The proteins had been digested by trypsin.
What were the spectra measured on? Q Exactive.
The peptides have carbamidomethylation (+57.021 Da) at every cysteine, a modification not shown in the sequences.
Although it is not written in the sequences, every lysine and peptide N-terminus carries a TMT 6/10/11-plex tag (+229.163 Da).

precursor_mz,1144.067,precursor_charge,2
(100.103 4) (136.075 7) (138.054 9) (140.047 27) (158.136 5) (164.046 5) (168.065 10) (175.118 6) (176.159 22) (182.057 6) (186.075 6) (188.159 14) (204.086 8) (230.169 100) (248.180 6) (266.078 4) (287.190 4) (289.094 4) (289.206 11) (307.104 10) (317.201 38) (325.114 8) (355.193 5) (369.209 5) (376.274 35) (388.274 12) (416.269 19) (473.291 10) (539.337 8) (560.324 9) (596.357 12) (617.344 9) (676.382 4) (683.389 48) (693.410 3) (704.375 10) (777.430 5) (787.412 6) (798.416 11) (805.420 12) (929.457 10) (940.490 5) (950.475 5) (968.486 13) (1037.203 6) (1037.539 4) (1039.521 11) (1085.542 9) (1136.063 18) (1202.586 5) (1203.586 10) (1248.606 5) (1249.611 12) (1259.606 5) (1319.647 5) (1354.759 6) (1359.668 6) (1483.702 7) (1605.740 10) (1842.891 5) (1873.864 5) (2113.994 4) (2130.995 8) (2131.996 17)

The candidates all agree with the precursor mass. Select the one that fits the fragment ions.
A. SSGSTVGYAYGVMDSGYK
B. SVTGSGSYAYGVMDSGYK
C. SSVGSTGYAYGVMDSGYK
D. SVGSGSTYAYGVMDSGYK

SVGSGSTYAYGVMDSGYK (D). In terms of matched b and y ions, the counts are 15 for A, 16 for B, 16 for C and 20 for D.

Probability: 99%
Peak assignments: 136.075 (Imm-Y); 230.169 (whole tag); 289.206 (a1); 317.201 (b1); 376.274 (y1); 388.274 (a2); 416.269 (b2); 473.291 (b3); 539.337 (y2); 560.324 (b4); 596.357 (y3); 617.344 (b5); 676.382 (a6); 683.389 (y4); 704.375 (b6); 777.430 (a7); 787.412 (b7-H2O); 798.416 (y5); 805.420 (b7); 929.457 (y6); 940.490 (a8); 950.475 (b8-H2O); 968.486 (b8); 1039.521 (b9); 1085.542 (y8); 1202.586 (b10); 1248.606 (y9); 1259.606 (b11); 1319.647 (y10)